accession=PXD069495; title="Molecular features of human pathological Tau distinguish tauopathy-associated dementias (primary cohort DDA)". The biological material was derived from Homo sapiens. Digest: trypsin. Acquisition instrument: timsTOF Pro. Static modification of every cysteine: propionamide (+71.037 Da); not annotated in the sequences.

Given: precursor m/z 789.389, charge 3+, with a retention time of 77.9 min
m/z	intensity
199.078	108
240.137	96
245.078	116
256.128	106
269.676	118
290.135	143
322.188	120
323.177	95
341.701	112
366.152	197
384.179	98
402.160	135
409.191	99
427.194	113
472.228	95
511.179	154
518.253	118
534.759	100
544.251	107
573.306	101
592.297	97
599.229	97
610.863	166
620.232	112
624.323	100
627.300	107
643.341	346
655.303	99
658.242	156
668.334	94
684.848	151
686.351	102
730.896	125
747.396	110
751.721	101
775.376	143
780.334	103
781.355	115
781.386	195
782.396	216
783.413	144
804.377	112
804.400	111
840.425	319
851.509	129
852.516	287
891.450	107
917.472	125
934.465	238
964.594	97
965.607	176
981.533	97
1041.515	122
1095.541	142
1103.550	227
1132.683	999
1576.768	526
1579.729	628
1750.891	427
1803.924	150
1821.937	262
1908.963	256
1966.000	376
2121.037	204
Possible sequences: {"DERGSAADSEESPAIEAIHLLR": "90%"}
Molecular formula: C98H160N30O38
Share of listed intensity explained: 32%
Backbone bonds with an ion: 10 of 21
Protein match: Delta-aminolevulinic acid dehydratase (ALAD, P13716)
Organism: Homo sapiens
Neutral mass: 2365.145 Da
Residues the ladder does not order: D1-E2, D8-S12, P13-A14, E16-I18, H19-R22
Fragment matches: b2 (245.078); int SPA (256.128); y4^2 (269.676); int AIH (322.188); y13-17^2 (730.896); y15^2 (840.425); y7 (851.509); y8 (964.594); y10 (1132.683); y16 (1750.891); y17-18 (1803.924); y17 (1821.937); y18 (1908.963); y19 (1966.000)